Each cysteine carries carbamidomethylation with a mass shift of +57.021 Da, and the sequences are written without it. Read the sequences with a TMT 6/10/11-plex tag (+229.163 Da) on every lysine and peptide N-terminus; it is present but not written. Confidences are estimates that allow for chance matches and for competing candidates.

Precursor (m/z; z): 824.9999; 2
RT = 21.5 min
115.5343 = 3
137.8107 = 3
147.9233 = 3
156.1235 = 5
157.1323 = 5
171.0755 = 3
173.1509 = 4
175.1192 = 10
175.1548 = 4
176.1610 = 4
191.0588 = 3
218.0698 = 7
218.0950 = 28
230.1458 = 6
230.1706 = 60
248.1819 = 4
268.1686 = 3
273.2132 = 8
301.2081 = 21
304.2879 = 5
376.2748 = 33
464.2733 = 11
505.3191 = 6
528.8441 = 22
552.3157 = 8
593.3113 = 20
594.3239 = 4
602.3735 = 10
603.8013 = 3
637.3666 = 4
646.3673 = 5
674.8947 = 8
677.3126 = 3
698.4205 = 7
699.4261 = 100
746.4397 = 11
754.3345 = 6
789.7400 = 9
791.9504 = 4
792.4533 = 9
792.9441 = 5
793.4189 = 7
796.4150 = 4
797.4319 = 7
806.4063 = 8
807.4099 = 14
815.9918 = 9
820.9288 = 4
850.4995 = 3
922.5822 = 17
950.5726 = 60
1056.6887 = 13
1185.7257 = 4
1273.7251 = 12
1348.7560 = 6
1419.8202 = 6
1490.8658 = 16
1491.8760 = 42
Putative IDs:
* AYEKPPEK, probability 99%
Theoretical neutral mass: 1647.9804 Da; Matched intensity: 59%; Cleavages seen: 7 of 7; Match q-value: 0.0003
Assignments: 230.1706 whole tag | 273.2132 a1 | 301.2081 b1 | 376.2748 y1 | 464.2733 b2 | 505.3191 y2 | 528.8441 y5^2+ | 593.3113 b3 | 602.3735 y3 | 637.3666 b7^2+ | 674.8947 y7^2+ | 699.4261 y4 | 815.9918 precursor-H2O^2+ | 922.5822 a4 | 950.5726 b4 | 1056.6887 y5 | 1185.7257 y6 | 1273.7251 b7

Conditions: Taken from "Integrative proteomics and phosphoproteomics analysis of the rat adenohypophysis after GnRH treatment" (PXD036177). The sample comes from Rattus norvegicus. Conditions of this sample: material: adenohypophysis; multiplexed conditions: negative control and GnRH (gonadorelin) treated. Peptides were produced with trypsin as the protease. Peptides were fragmented with HCD and the spectra were recorded on Q Exactive HF.